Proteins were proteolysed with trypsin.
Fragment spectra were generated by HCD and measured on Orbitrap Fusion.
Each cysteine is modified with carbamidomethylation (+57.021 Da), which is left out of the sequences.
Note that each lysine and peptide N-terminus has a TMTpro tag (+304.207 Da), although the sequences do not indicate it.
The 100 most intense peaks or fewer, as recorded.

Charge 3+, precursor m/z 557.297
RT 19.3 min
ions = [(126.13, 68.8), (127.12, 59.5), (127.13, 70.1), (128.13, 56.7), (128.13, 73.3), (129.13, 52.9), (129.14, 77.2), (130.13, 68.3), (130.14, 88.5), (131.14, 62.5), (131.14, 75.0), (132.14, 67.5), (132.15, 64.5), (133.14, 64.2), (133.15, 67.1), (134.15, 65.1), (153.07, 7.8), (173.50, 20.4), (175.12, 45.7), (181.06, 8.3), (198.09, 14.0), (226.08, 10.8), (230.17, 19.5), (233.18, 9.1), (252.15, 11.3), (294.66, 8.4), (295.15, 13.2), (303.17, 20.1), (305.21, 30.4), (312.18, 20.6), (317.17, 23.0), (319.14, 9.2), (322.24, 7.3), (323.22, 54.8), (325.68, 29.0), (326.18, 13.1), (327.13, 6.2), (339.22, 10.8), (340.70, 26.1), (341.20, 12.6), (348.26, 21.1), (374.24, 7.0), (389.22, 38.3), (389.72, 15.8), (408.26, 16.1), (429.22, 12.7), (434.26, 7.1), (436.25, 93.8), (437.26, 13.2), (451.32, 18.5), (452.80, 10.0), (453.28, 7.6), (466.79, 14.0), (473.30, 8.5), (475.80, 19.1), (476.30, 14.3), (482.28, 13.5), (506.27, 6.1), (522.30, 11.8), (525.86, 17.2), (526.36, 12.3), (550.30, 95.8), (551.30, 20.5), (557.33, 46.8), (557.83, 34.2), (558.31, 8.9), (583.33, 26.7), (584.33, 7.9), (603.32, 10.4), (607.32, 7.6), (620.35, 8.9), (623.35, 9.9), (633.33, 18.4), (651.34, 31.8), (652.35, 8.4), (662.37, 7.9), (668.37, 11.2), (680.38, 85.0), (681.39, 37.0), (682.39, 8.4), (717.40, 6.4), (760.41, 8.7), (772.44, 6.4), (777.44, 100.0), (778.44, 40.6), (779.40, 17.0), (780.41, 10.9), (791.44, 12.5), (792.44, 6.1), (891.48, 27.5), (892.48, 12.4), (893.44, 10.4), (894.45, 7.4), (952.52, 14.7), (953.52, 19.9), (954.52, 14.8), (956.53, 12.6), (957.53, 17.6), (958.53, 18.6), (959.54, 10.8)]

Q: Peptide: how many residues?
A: Number of residues: 12.

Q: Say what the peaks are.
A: 175.12 [y1 +R]; 312.18 [y2 +H]; 482.28 [y4 +GI]; 583.33 [y5 +T]; 680.38 [y6 +P]; 340.70 [y6++]; 777.44 [y7 +P]; 389.22 [y7++]; 891.48 [y8 +N]; 436.25 [b1 +M]; 550.30 [b2 +N]; 651.34 [b3 +T]; 779.40 [b4 +Q]; 893.44 [b5 +N]; 295.15 [y2-NH3]; 662.37 [y6-H2O]; 760.41 [y7-NH3]; 633.33 [b3-H2O]; 408.26 [a1]; 522.30 [a2]; 623.35 [a3]; 506.27 [int. PTGIH]; 603.32 [int. PPTGIH]; 305.21 [tag ion]; 126.13 [tag reporter]; 127.12 [tag reporter]; 127.13 [tag reporter]; 128.13 [tag reporter]; 128.13 [tag reporter]; 129.13 [tag reporter]; 129.14 [tag reporter]; 130.13 [tag reporter]; 130.14 [tag reporter]; 131.14 [tag reporter]; 131.14 [tag reporter]; 132.14 [tag reporter]; 132.15 [tag reporter]; 133.14 [tag reporter]; 133.15 [tag reporter]; 134.15 [tag reporter]; 341.20 [y6++ isotope]; 389.72 [y7++ isotope]; 437.26 [b1 isotope]; 551.30 [b2 isotope]; 584.33 [y5 isotope]; 652.35 [b3 isotope]; 681.39 [y6 isotope]; 682.39 [y6 2nd isotope]; 778.44 [y7 isotope]; 780.41 [b4 isotope]; 892.48 [y8 isotope]; 894.45 [b5 isotope]

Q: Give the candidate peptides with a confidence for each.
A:
#1 MNTQNPPTGIHR 0.99

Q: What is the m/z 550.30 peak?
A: The peak at m/z 550.30 comes from b2, that is, the first 2 residues (MN), charge 1+.